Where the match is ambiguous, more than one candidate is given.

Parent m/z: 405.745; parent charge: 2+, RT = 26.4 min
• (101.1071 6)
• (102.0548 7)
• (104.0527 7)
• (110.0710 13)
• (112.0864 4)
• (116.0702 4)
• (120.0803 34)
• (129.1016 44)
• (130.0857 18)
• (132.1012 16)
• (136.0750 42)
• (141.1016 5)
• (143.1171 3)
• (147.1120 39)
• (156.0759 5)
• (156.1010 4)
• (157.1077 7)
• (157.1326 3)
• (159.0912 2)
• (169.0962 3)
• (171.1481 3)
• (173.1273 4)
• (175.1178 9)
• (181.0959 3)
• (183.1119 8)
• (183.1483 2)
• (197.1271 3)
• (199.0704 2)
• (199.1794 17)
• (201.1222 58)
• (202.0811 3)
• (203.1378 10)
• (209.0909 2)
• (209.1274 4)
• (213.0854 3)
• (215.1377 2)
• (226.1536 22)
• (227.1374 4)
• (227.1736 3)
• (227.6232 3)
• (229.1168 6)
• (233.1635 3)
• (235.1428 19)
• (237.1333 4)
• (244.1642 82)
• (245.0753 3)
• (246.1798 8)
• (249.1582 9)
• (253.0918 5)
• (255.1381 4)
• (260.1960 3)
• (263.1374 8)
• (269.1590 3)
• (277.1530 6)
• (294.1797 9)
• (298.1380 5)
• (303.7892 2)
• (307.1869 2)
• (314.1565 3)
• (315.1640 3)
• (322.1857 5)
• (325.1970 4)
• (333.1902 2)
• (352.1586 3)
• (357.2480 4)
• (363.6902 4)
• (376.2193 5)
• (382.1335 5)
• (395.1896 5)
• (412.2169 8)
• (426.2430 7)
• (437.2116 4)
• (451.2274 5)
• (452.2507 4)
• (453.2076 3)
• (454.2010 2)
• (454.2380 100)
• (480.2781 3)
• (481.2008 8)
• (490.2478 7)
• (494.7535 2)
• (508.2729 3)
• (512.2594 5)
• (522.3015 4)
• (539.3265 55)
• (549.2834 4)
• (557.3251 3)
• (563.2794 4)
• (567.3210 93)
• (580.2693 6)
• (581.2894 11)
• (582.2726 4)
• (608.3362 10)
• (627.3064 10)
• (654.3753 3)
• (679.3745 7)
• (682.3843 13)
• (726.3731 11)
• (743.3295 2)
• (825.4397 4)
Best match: RPAEIPK, 0.99
Molecular formula: C36H63N11O10; Share of listed intensity explained: 49%; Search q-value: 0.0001; Protein: Mammalian ependymin-related protein 1-like (LOC116299581, A0A6P8I695); Position in protein: 106-112; Precursor neutral mass: 809.475 Da; Specificity: one end was not made by the enzyme; Order taken from the database: none
Peaks accounted for: y1 = 147.1120; y2 = 244.1642; y3 = 357.2480; y5 = 557.3251; y6 = 654.3753; b3 = 325.1970; b4 = 454.2380; b4++ = 227.6232; b5 = 567.3210; y1-H2O = 129.1016; y1-NH3 = 130.0857; y2-H2O = 226.1536; y2-NH3 = 227.1374; b2-NH3 = 237.1333; b3-H2O = 307.1869; b4-NH3 = 437.2116; a4 = 426.2430; a5 = 539.3265; int(PAE) = 298.1380; int(PAEIP) = 508.2729; immonium K = 101.1071; immonium E = 102.0548; immonium R-NH3 = 112.0864

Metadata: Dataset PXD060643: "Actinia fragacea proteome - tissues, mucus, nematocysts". The sample analysed here came from Actinia fragacea. The sample: extract: SDT buffer protein extract, trypsin digest. The protease here was trypsin. MS2 spectra: HCD, acquired on Q Exactive HF.